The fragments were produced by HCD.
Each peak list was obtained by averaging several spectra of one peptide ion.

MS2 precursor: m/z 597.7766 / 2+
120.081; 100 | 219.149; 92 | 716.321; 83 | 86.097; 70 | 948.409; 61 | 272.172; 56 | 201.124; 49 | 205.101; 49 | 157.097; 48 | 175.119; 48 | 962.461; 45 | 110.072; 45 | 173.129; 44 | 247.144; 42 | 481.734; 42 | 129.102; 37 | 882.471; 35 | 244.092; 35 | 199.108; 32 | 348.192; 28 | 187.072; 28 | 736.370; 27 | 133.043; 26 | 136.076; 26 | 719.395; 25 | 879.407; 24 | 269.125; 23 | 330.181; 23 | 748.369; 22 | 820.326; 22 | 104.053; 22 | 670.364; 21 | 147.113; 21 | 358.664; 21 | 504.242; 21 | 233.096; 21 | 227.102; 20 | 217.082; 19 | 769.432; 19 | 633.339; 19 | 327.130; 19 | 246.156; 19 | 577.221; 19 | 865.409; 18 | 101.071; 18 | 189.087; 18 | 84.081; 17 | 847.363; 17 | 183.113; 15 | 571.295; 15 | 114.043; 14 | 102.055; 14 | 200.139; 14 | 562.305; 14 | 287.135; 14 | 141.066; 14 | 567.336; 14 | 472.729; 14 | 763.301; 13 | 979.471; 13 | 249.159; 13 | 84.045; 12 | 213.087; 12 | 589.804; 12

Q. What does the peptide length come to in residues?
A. It contains 10 residues.

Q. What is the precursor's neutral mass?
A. First m/z − 1.00728, then × 2: 1193.539 Da.

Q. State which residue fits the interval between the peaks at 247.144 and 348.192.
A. The residue matching the gap of 101.048 is threonine (T), residue mass 101.048.

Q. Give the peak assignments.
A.
175.119	y1
246.156	y2
504.242	y4
716.321	y6
358.664	y6^2
847.363	y7
948.409	y8
247.144	b2
348.192	b3
330.181	b3-H2O
219.149	a2
84.045	imm(E-H2O)
102.055	imm(E)
104.053	imm(M)
120.081	imm(F)

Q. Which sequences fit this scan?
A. FVTMPDEEAR (99%)

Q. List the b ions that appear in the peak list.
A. b2 and b3.

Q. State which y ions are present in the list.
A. y1, y2, y4, y6, y7 and y8.